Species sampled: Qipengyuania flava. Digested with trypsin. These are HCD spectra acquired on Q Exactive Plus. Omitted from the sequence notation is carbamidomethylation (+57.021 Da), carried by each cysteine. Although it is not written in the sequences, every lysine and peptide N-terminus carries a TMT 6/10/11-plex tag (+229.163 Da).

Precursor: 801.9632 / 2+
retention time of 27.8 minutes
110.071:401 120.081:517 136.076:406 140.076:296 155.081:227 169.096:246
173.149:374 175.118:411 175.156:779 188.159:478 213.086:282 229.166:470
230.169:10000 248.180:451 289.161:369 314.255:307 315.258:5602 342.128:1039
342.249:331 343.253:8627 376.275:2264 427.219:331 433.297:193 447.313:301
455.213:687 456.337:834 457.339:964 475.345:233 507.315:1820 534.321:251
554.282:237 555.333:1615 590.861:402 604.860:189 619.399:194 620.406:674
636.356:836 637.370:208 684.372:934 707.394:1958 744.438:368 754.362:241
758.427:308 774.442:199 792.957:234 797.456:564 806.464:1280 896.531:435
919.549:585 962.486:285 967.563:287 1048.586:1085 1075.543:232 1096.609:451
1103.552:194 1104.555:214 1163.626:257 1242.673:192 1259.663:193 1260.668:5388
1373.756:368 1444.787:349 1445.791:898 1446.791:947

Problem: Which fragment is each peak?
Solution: 376.275 [y1], 507.315 [y2], 636.356 [y3], 707.394 [y4], 806.464 [y5], 919.549 [y6], 1048.586 [y7], 1163.626 [y8], 1260.668 [y9], 343.253 [b1], 555.333 [b3], 684.372 [b4], 797.456 [b5], 896.531 [b6], 967.563 [b7], 1096.609 [b8], 1242.673 [y9-H2O], 315.258 [a1], 792.957 [p-H2O++], 213.086 [internal PD], 342.128 [internal PDE], 455.213 [internal PDEI], 554.282 [internal PDEIV], 230.169 [tag ion]

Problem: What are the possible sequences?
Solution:
#1 IPDEIVAEMK	99%

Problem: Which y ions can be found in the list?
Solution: y1, y2, y3, y4, y5, y6, y7, y8 and y9.